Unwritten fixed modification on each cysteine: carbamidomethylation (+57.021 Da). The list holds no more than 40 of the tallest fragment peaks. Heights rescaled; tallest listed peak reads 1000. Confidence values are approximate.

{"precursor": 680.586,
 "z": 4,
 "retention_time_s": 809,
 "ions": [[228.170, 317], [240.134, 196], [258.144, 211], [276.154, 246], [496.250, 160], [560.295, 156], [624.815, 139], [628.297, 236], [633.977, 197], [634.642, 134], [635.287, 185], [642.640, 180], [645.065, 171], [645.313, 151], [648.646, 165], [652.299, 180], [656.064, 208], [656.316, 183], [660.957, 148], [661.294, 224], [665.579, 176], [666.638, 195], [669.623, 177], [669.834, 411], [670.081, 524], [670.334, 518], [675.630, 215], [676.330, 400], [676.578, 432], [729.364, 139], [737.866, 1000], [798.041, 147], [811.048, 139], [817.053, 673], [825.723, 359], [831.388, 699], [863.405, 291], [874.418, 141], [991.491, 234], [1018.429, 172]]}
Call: (carb)-VKTEDEKEKDPEEKKEVTEEEK
How sure: 0.90
Mods: carbamylation on the N-terminus
Calculated monoisotopic mass: 2718.3083 Da
Bond coverage: 10 of 21
Protein match: Histone deacetylase 1 (HDAC1, Q13547)
Taxon: Homo sapiens
Precursor neutral mass: 2718.315 Da
Order taken from the database: T3-D10, P11-E12, E16-V17, E21-K22
Peak labels:
276.154 → y2
635.287 → y5
863.405 → y7
991.491 → y8
496.250 → y8++
560.295 → y9++
624.815 → y10++
737.866 → y12++
817.053 → y20+++
645.065 → y21++++
729.364 → b18+++
258.144 → y2-H2O
676.330 → precursor-NH3++++
645.313 → y21++++ iso1
676.578 → precursor-NH3++++ iso1

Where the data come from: The sample under study is from Homo sapiens. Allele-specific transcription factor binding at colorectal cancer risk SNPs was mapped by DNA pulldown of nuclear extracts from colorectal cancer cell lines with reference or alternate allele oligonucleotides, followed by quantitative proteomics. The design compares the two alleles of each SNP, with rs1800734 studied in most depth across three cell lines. Sample conditions: strain: LoVo. The protease here was trypsin. Fragmentation used: HCD.